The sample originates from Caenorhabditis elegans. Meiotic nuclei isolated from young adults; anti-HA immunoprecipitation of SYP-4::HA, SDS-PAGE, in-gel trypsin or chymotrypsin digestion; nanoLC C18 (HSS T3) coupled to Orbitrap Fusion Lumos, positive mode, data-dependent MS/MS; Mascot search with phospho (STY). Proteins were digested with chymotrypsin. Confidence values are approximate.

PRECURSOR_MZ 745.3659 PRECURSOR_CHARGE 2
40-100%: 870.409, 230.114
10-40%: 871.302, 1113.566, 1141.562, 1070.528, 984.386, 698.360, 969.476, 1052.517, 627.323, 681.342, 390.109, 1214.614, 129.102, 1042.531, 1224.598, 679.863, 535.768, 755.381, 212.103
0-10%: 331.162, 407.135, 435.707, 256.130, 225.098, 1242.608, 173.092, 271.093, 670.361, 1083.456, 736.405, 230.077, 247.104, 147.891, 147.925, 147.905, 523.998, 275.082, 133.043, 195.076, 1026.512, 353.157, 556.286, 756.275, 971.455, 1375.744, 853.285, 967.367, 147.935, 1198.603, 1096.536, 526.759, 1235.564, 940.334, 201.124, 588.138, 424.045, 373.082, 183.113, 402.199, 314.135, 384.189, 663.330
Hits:
  VRDANAAGDVTATQT (prob. 99%)
Molecular formula: C59H100N20O25
Calculated mass: 1488.7168 Da
Precursor mass error: +0.3 ppm
Matched intensity: 56%
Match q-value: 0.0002
Observed mass: 1488.717 Da
Fragment assignments: internal TA at 173.092, internal VT-H2O at 183.113, internal VT at 201.124, y2-H2O at 230.114, y3-H2O at 331.162, y4-H2O at 402.199, b9++ at 435.707, b11-H2O++ at 526.759, b11++ at 535.768, b5 at 556.286, b6 at 627.323, a7 at 670.361, b7 at 698.360, b8 at 755.381, b9 at 870.409, b10 at 969.476, a11 at 1042.531, b11-H2O at 1052.517, b11 at 1070.528, a12 at 1113.566, b12 at 1141.562, a13 at 1214.614, b13-H2O at 1224.598, b13 at 1242.608